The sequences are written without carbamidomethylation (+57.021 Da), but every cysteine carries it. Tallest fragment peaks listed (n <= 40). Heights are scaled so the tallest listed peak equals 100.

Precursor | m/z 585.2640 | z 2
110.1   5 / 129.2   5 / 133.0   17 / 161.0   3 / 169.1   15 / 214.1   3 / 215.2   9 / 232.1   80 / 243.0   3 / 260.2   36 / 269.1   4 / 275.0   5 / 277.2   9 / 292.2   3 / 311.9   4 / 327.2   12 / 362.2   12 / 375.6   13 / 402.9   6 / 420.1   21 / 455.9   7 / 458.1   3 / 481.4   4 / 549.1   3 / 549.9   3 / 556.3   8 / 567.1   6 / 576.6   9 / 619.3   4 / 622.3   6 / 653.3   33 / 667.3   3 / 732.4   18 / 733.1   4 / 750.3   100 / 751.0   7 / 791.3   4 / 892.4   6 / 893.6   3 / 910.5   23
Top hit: CVCPPGHSGAK [99%]
Molecular formula: C47H76N16O15S2
Theoretical neutral mass: 1168.5117 Da
Error: +1.5 ppm
Explained intensity: 79%
Backbone bonds with an ion: 6 of 10
Order not fixed by the main ion series: C1-V2, G6-H7, G9-K11
Labelled peaks: {"110.1": "H immonium", "129.2": "y1-H2O", "133.0": "a1", "232.1": "a2", "260.2": "b2", "275.0": "y3", "327.2": "y7 2+", "362.2": "y4", "375.6": "y8 2+", "420.1": "b3", "455.9": "y9 2+", "556.3": "y6", "576.6": "precursor-H2O 2+", "653.3": "y7", "732.4": "y8-H2O", "750.3": "y8", "892.4": "y9-H2O", "910.5": "y9"}

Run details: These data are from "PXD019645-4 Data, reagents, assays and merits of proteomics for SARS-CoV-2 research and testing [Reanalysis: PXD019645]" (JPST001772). Protein cleavage by trypsin. MS instrument: Orbitrap Fusion Lumos. Fragment tolerance: 0.5 m/z.